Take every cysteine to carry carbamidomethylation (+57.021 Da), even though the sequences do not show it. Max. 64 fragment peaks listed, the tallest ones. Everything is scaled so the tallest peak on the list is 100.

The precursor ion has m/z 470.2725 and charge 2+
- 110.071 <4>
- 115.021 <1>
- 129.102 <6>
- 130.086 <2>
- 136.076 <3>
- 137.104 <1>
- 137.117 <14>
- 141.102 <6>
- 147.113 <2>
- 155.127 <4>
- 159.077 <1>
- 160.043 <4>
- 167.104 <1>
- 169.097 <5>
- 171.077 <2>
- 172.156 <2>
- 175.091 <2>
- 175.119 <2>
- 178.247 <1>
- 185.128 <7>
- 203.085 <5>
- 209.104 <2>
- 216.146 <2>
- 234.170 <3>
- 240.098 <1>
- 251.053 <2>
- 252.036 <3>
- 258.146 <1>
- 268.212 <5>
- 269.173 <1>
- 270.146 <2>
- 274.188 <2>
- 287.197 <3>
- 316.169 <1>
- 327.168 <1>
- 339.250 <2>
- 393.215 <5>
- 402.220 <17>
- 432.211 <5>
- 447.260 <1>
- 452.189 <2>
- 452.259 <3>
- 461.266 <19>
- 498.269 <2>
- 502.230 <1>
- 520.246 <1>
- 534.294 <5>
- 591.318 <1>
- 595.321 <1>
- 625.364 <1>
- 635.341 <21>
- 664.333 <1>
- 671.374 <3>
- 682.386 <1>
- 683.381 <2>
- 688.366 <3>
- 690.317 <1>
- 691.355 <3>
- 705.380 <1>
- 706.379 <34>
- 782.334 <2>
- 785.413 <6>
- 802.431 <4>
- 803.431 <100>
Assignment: K(+8)PATSYVR(+10)
Posterior probability: 99%
Runners-up: none found
Modifications: a heavy SILAC label on K1 and a heavy SILAC label on R8 | Formula: C29[13C]12H68N6[15N]6O12 | Error: +0.0 ppm | Bonds covered: 6 of 7 | Stretches of unproven order: Y6-V7
Interpreted peaks: 185.13 y(1) | 447.26 y(3) | 534.29 y(4) | 635.34 y(5) | 706.38 y(6) | 803.43 y(7) | 402.22 y(7)^2+ | 234.17 b(2) | 688.37 y(6)-H2O | 785.41 y(7)-H2O | 393.22 y(7)-H2O^2+ | 287.20 b(3)-H2O | 461.27 p-H2O^2+ | 141.10 internal PA-CO | 169.10 internal PA | 270.15 internal PAT | 520.25 internal PATSY | 136.08 immonium Y

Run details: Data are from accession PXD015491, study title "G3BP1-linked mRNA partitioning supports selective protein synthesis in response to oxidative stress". The sample material stems from Homo sapiens. Recorded for this sample: strain: PC-3; material: cells; extract: streptavidin pull-down of APEX-biotinylated proteins; silac mix: light empty-vector APEX control and heavy APEX-G3BP1. The protease here was trypsin. Recorded with HCD fragmentation (instrument: Orbitrap Fusion Lumos).